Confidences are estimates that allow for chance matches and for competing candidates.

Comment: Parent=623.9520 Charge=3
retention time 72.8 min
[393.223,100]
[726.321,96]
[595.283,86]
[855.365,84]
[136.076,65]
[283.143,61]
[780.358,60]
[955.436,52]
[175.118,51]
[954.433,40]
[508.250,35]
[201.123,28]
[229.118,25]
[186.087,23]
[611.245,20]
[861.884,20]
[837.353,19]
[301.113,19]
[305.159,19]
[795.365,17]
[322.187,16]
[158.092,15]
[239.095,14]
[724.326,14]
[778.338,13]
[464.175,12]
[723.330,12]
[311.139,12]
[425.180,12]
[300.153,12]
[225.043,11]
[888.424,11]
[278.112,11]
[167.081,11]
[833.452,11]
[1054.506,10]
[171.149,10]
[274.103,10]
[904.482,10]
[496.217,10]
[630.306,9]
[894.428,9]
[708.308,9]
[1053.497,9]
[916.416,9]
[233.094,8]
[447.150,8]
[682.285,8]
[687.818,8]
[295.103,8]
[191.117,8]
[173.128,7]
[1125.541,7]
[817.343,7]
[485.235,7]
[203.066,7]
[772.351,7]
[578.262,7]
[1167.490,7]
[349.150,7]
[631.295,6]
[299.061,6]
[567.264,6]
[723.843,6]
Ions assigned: -
Sequence: unassigned

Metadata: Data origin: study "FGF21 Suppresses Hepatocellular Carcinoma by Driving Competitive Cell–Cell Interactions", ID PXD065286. Derived from Canis lupus familiaris. Sample details: strain: MDCK; material: cells; genotype: FLAG-tagged ASK1 stable expression with tetracycline-inducible Scrib shRNA; extract: biotin switch, anti-FLAG immunoprecipitation of ASK1, trypsin digest. Peptides were generated by digestion with trypsin. Acquisition instrument: Q Exactive.